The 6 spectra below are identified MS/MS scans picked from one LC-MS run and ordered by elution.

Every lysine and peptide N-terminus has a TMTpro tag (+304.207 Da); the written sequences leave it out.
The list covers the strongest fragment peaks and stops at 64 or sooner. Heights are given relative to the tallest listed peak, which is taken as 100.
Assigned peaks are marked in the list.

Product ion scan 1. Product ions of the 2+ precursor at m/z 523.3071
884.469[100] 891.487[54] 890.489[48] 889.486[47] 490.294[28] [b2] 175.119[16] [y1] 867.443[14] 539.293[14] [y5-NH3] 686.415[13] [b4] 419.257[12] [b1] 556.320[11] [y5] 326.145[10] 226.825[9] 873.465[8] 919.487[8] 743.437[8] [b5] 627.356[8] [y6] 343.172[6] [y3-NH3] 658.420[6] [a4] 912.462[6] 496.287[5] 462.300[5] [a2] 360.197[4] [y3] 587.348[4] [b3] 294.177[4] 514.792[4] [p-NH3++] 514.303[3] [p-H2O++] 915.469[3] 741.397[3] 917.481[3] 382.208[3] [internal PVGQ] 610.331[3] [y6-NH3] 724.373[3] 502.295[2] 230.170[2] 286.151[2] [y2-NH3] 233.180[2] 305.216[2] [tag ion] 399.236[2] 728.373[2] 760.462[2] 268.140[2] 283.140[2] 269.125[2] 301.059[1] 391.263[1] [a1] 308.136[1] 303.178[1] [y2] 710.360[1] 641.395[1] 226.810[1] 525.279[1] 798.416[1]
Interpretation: NAPVGQR (0.99)

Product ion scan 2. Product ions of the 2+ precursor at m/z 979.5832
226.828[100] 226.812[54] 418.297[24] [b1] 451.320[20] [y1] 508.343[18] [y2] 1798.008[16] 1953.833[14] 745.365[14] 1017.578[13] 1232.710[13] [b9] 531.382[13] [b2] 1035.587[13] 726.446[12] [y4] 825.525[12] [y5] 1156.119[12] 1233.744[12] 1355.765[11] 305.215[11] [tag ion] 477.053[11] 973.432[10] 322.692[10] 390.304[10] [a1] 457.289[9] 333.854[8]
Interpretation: ILSNQSSVVFAGK (0.99)

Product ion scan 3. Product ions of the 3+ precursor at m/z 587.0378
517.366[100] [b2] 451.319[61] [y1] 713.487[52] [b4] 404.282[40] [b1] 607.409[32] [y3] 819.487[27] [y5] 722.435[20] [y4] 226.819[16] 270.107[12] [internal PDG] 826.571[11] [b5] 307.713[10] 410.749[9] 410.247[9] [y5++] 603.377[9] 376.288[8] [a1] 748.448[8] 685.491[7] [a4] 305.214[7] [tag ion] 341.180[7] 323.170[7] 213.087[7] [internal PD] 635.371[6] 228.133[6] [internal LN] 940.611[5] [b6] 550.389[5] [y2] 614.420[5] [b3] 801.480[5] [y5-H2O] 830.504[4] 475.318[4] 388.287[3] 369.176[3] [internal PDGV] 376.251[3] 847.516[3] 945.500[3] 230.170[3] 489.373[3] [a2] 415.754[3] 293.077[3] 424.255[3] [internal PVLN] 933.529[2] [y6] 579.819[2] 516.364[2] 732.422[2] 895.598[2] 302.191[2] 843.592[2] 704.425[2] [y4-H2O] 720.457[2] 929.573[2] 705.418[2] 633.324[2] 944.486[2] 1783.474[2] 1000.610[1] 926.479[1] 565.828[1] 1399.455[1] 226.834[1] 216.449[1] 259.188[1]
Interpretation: VIPVLNPDGVK (0.99)

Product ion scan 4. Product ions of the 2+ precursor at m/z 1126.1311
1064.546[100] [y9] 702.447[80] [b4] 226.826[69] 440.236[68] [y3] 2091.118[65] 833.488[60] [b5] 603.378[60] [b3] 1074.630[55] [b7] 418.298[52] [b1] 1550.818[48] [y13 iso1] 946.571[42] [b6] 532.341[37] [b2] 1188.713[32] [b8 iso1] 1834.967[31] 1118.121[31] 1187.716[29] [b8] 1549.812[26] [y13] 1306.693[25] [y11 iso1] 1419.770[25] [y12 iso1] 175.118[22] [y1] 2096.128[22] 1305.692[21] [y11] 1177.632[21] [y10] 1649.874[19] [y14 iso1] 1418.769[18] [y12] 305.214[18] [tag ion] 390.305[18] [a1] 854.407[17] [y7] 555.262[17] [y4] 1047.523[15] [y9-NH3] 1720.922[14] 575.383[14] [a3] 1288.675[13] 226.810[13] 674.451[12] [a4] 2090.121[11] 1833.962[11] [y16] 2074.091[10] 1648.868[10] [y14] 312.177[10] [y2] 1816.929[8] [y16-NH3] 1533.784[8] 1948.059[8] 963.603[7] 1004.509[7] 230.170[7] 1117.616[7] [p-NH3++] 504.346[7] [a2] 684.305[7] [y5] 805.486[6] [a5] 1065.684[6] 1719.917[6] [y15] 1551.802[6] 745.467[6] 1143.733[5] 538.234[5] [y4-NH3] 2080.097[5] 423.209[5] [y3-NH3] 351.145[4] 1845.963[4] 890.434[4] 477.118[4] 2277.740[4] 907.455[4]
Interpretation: LNAVMIQIPIGLEDQHR (0.99)

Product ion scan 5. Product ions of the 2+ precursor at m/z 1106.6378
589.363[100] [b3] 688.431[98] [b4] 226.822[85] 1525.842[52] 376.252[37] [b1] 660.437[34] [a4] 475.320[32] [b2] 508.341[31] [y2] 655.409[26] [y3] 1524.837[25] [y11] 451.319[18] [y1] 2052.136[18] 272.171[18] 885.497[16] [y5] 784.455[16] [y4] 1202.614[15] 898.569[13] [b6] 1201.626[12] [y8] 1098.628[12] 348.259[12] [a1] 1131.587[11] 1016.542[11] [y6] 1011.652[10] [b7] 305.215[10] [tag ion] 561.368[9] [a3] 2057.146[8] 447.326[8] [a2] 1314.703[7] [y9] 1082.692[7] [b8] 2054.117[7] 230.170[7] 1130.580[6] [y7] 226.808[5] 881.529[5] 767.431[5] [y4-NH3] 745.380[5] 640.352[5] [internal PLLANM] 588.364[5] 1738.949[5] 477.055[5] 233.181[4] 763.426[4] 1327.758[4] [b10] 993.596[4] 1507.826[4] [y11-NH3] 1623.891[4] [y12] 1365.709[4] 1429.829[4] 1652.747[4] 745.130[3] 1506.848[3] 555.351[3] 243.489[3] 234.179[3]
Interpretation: AVNVPLLANMTEFGK (0.99)

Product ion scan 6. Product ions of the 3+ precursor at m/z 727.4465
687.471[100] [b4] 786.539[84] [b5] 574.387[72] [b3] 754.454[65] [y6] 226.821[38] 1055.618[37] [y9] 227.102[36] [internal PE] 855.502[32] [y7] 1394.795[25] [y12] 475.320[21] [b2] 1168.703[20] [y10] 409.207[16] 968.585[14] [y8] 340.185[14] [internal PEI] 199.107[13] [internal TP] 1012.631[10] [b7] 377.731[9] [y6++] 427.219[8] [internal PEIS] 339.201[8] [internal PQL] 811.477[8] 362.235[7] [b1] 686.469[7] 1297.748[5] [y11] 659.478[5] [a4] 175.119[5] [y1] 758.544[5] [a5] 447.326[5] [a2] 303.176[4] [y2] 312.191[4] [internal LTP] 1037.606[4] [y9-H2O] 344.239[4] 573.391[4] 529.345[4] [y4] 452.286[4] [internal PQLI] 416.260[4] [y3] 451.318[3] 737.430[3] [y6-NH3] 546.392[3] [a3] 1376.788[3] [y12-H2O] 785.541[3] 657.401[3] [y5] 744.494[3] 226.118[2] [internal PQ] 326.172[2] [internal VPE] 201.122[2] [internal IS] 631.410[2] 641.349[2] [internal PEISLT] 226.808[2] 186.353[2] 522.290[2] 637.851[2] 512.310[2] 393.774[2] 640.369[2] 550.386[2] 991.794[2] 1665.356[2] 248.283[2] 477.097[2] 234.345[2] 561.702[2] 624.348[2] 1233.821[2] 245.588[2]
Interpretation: GIVLVPEISLTPQLIQR (0.85); or GLVLVPEISLTPQLIQR (0.10)
These differ only by I and L, which have the same mass.

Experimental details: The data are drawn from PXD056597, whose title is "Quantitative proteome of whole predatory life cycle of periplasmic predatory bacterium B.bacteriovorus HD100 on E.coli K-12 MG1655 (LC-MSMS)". The sample comes from Bdellovibrio bacteriovorus HD100. The sample: strain: HD100 and K-12 MG1655; material: cell pellet; genotype: wild type; medium: Ca/HEPES buffer. Protein cleavage by trypsin. These spectra were measured on Orbitrap Fusion Lumos.